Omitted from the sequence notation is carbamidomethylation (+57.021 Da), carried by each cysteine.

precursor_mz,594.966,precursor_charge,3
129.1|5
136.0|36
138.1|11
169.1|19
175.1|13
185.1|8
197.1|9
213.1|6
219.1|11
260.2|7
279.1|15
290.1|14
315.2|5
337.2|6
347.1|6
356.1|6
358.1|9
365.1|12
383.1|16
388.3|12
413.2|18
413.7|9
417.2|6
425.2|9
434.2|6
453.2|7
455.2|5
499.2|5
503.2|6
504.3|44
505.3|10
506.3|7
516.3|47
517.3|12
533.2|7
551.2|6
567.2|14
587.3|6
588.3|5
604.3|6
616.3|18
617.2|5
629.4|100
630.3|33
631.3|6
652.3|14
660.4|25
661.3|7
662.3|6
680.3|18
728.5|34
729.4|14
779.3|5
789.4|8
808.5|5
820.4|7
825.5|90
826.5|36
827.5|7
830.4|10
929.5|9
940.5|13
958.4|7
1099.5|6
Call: AM(+15.99)AYGGLYDPVIQNVR
How sure: 0.99
Alternative assignments: n/a
Modified residues: oxidation on M2
Share of listed intensity explained: 60%
Species: Trichodesmium erythraeum
Measured neutral mass: 1781.876 Da
Order not shown by the fragments: A1-M2, N14-V15
Ion assignments:
mz,ion
629.4,y5+
825.5,y7+
516.3,y4+
826.5,y7+ isotope
136.0,Y immonium
728.5,y6+
630.3,y5+ isotope
680.3,b7+
413.2,y7++ or b8-H2O++
290.1,b3+
567.2,b6+
729.4,y6+ isotope
652.3,a7+
175.1,y1+
940.5,y8+
517.3,y4+ isotope
388.3,y3+
219.1,b2+
425.2,a4+
958.4,b9+
453.2,b4+
499.2,y4-NH3+
808.5,y7-NH3+
315.2,y5++

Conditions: The sample was taken from Trichodesmium erythraeum IMS101. Cleaved with trypsin. The mass spectrometer was Orbitrap Fusion. Fragment tolerance: 0.5 m/z.